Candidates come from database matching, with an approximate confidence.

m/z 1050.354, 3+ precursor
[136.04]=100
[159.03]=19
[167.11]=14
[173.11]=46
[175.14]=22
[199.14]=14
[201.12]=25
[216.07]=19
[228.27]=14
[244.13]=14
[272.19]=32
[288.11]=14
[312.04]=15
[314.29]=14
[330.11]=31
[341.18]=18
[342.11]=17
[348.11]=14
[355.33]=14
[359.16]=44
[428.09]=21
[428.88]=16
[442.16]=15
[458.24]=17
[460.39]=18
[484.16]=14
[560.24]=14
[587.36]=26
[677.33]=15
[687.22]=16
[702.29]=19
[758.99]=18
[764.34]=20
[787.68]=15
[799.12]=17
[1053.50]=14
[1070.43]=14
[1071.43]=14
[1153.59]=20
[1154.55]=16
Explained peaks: no assignments
Top hit: no reliable match
Neutral mass: 3148.040 Da

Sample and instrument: This sample is of Mus musculus origin. Data acquired on Orbitrap Fusion Lumos. Fragment m/z values are accurate only to about 0.5.